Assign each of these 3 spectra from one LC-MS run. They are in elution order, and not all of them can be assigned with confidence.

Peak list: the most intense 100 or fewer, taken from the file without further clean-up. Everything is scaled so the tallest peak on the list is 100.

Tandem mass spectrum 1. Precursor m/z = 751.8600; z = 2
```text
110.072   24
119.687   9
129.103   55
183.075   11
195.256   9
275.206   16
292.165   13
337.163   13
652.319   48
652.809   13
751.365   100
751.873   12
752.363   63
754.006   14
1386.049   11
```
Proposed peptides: {"KYRGMGSLDAM(ox)EK with an M+1 precursor": "outside chance", "KYRGM(ox)GSLDAMEK with an M+1 precursor": "outside chance"}
Measured neutral mass: 1501.705 Da (M+1 peak)
Peak assignments for the first candidate: 292.17 is b2, 129.10 is y1-H2O, 751.37 is precursor++, 751.87 is precursor++ 13C

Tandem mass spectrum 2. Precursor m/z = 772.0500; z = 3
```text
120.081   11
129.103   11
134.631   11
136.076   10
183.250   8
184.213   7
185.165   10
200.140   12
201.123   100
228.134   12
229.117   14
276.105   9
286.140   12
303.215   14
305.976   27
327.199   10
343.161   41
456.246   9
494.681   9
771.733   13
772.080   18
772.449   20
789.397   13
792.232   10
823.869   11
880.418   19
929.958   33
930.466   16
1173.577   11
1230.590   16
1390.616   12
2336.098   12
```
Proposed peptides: {"DLGGIVLANAC(cam)GPC(pam)IGQWDRK": "favoured"}
Measured neutral mass: 2313.128 Da
Peak assignments: 303.22 is y2, 789.40 is y6, 1173.58 is y9, 1230.59 is y10, 1390.62 is y11, 823.87 is y14++, 880.42 is y15++, 929.96 is y16++, 229.12 is b2, 286.14 is b3, 343.16 is b4, 456.25 is b5, 129.10 is y1-H2O, 201.12 is a2, 228.13 is LGG internal, 327.20 is GGIV internal, 930.47 is y16++ 13C

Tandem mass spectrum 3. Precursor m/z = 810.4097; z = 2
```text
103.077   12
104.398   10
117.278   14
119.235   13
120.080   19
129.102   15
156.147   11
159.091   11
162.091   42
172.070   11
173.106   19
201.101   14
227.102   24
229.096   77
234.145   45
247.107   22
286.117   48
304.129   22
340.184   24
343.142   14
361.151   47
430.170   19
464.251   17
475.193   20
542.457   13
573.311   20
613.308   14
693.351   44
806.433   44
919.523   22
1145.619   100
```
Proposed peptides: {"(ac)-FGGGNPELLTQMVSK": "probable"}
Mods: acetylation on the N-terminus
Error: +1.5 ppm
Bonds covered: 9 of 14
Source protein: Trifunctional enzyme subunit alpha, mitochondrial (HADHA, P40939)
Measured neutral mass: 1618.805 Da
Peak assignments: 234.15 is y2, 464.25 is y4, 693.35 is y6, 806.43 is y7, 919.52 is y8, 1145.62 is y10, 573.31 is y10++, 247.11 is b2, 304.13 is b3, 361.15 is b4, 475.19 is b5, 129.10 is y1-H2O, 229.10 is b2-H2O, 286.12 is b3-H2O, 343.14 is b4-H2O, 162.09 is a1, 172.07 is GN internal, 227.10 is PE internal, 340.18 is PEL internal, 120.08 is imm. F

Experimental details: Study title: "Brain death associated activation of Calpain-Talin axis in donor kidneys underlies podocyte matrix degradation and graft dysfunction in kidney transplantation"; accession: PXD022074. The sample originates from Homo sapiens. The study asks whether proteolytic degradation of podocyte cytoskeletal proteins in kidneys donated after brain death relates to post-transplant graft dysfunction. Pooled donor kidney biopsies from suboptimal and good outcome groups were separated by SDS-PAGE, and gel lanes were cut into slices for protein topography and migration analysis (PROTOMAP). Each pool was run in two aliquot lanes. The sample: run type: fraction series; material: kidney cortex biopsy, pooled; fraction: gel slice 09. Peptides were generated by digestion with trypsin. Measured on Q Exactive HF.